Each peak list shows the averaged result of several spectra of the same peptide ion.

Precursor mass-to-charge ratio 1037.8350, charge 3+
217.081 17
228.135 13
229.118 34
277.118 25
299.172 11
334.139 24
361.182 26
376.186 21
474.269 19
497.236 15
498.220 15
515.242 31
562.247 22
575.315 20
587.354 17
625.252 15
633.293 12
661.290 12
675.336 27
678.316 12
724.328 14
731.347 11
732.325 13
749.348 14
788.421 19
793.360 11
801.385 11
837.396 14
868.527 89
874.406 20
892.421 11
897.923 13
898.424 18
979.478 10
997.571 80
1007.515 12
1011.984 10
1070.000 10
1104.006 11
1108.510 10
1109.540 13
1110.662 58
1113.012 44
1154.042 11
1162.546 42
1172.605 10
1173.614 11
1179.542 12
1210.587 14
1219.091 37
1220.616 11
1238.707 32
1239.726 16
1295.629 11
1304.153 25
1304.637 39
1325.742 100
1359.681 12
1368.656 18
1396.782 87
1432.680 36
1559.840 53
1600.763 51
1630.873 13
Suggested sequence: DLFEGLLVSDLDGHPAPGVAESW[+15.9949]DNKDAK
Probability correct: 99%
Modifications: oxidation on W23; Intensity explained: 40%; From protein: Periplasmic oligopeptide-binding protein OppA (oppA, P23843); Position in protein: 68-96; Organism: Escherichia coli; Stretches of unproven order: D1-L2, S9-D10, L11-D12, G13-H14, P15-A16, P17-V19, E21-S22, W23-D24, N25-K29
Fragment annotation: 575.315 y5+, 892.421 y7+ +W[+15.9949]D, 1108.510 y9+ +ES, 1179.542 y10+ +A, 1432.680 y13+ +PGV, 1600.763 y15+ +PA, 897.923 y17++ +GH, 1011.984 y19++ +LD, 1113.012 y21++ +SD, 1162.546 y22++ +V, 1219.091 y23++ +L, 1304.153 y25++ +GL, 1368.656 y26++ +E, 229.118 b2+ +DL, 376.186 b3+ +F, 562.247 b5+ +EG, 675.336 b6+ +L, 788.421 b7+ +L, 874.406 y7-H2O+, 1104.006 y21-H2O++, 1154.042 y22-NH3++, 1210.587 y23-NH3++, 1295.629 y25-NH3++, 1359.681 y26-H2O++, 228.135 int GVA, 334.139 int FEG, 898.424 y17++ iso1, 1304.637 y25++ iso1

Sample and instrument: The analysed material came from Escherichia coli. Fragmentation = HCD.